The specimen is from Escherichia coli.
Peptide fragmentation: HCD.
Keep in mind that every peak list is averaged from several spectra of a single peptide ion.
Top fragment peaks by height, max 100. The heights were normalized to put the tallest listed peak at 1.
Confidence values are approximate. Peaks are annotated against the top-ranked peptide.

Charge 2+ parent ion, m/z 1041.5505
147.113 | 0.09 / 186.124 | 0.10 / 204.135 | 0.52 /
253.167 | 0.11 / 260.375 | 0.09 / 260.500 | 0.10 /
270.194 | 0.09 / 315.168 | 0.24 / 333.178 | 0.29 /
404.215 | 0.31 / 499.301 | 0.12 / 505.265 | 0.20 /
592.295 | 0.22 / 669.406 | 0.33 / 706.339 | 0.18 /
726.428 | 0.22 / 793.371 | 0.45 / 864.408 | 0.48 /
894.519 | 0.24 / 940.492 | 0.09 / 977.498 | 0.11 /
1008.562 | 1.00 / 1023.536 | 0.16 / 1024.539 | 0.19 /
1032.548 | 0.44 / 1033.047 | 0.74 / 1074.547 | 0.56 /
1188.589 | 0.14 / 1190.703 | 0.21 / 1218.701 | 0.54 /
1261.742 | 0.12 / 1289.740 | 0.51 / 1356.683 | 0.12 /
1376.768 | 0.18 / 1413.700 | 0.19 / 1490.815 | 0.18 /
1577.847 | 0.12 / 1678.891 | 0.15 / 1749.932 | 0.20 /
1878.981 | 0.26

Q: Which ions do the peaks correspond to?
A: [(1008.56, "b10"), (1033.05, "precursor-NH3 2+"), (1074.55, "y11"), (1218.70, "b12"), (204.14, "y2"), (1289.74, "b13"), (864.41, "y9"), (793.37, "y8"), (1032.55, "precursor-H2O 2+"), (669.41, "b6"), (404.22, "y4"), (333.18, "y3"), (1878.98, "b19"), (894.52, "b9"), (315.17, "y3-H2O"), (592.30, "y6"), (726.43, "b7"), (1190.70, "a12"), (505.27, "y5"), (1749.93, "b18"), (1413.70, "y15"), (706.34, "y7"), (1490.82, "b15"), (1376.77, "b14"), (1678.89, "b17"), (1188.59, "y12"), (499.30, "b4"), (1577.85, "b16"), (1356.68, "y14"), (1261.74, "a13"), (253.17, "b2-NH3"), (977.50, "y10"), (186.12, "y2-H2O"), (147.11, "y1"), (270.19, "b2")]

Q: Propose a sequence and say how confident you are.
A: IRTQGLGPANPIASNSTAEGK 99%

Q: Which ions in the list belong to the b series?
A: b2, b4, b6, b7, b9, b10, b12, b13, b14, b15, b16, b17, b18 and b19.

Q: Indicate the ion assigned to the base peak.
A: The peak at m/z 1008.562 is the ion b10, which here means the first 10 residues (IRTQGLGPAN), charge 1+.